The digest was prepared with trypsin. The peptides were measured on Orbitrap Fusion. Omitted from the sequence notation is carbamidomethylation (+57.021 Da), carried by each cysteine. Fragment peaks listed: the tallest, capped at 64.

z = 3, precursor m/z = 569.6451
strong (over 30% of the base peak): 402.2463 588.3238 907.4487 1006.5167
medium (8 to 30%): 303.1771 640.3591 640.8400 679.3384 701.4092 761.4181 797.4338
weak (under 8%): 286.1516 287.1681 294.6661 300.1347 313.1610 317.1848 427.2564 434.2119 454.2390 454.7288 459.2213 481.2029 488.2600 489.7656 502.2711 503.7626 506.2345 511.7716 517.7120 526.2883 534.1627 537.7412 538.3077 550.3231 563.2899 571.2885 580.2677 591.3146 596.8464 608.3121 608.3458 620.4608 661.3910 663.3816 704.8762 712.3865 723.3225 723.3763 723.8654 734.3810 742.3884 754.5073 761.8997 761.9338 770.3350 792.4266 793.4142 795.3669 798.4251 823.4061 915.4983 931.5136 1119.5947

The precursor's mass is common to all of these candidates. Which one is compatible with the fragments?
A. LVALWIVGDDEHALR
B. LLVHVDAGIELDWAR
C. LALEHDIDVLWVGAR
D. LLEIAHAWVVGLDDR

The peptide is LALEHDIDVLWVGAR (C). The b and y ions that match come to 1 for A, 1 for B, 15 for C and 1 for D.

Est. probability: 0.99
Annotation: y3-NH3 (286.1516), y5++ (294.6661), y3 (303.1771), y4 (402.2463), b4 (427.2564), int. HDID (481.2029), b9++ (503.7626), y5 (588.3238), y11++ (640.8400), b6 (679.3384), y6 (701.4092), y13++ (761.8997), b7 (792.4266), b8 (907.4487), y8 (915.4983), b9 (1006.5167), b10 (1119.5947)